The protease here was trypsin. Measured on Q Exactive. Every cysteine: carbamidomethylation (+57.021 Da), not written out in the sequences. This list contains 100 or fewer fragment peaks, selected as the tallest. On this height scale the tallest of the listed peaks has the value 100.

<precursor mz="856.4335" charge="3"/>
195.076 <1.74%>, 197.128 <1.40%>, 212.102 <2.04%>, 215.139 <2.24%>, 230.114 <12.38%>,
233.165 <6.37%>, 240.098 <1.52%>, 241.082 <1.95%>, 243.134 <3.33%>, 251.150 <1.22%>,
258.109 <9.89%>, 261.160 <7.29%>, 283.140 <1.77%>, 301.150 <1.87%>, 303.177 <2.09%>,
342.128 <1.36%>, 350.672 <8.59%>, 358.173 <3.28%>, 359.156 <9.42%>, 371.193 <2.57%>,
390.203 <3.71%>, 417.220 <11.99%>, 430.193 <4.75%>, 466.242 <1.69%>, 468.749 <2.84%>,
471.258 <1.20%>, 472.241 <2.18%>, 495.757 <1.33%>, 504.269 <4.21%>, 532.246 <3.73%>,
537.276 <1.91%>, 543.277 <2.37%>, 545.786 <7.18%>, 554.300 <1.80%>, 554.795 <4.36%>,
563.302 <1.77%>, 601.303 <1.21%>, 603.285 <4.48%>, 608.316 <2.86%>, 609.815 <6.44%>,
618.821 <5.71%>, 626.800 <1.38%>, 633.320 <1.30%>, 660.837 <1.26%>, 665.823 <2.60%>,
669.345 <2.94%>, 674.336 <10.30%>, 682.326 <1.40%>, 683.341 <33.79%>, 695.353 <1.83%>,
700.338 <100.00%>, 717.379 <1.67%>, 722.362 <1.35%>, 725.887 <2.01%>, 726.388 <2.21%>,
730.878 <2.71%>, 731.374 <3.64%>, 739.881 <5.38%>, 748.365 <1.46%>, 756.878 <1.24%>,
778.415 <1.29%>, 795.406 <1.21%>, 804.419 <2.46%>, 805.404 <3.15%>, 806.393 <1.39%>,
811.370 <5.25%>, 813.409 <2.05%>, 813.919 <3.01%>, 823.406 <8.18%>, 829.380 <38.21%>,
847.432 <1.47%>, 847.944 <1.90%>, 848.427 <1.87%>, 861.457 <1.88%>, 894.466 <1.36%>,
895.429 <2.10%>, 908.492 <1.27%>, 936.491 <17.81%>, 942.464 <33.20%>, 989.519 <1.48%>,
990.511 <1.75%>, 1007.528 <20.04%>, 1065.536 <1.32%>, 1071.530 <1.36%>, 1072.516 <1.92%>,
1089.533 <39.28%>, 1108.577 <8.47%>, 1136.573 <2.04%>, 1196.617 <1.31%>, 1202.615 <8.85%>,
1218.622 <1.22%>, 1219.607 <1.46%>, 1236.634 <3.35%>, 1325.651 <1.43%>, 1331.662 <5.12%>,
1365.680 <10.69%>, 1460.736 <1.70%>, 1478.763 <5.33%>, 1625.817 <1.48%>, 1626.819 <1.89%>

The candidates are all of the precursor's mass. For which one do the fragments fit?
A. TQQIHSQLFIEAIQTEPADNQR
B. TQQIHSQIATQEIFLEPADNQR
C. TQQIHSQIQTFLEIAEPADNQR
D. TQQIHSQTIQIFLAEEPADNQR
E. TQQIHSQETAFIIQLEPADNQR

Candidate B.

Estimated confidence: 99%
What each peak is: 700.34 [y6], 1089.53 [y9], 829.38 [y7], 683.34 [b12 2+], 942.46 [y8], 1007.53 [b9], 936.49 [b8], 230.11 [b2], 417.22 [y3], 1365.68 [b12], 674.34 [b12-H2O 2+], 258.11 [internal QE], 359.16 [internal TQE], 1202.62 [y10], 350.67 [y6 2+], 1108.58 [b10], 823.41 [b7], 261.16 [internal IF], 545.79 [b10-H2O 2+], 609.82 [b11-H2O 2+], 233.17 [internal IF-CO], 618.82 [b11 2+], 739.88 [b13 2+], 1478.76 [b13], 811.37 [y7-H2O], 1331.66 [y11], 430.19 [internal ATQE], 603.29 [y5], 554.80 [b10 2+], 504.27 [b9 2+], 532.25 [y4], 390.20 [internal EIF], 731.37 [b13-NH3 2+], 1236.63 [b11], 243.13 [internal EI], 358.17 [b3], 608.32 [b5], 468.75 [b8 2+], 730.88 [b13-H2O 2+], 371.19 [internal QEI], 804.42 [b14-H2O 2+], 215.14 [internal EI-CO], 472.24 [internal TQEI], 303.18 [y2], 212.10 [b2-H2O], 1072.52 [y9-NH3], 1626.82 [b14 isotope], 301.15 [internal ATQ], 695.35 [b6], 283.14 [internal ATQ-H2O], 990.51 [b9-H2O isotope], 466.24 [internal QIHS], 240.10 [internal QE-H2O], 1625.82 [b14], 989.52 [b9-H2O], 1219.61 [b11-NH3], 682.33 [y6-H2O], 1071.53 [y9-H2O], 495.76 [b9-NH3 2+], 908.49 [a8], 251.15 [internal IH], 1218.62 [b11-H2O], 795.41 [a7], 471.26 [b4]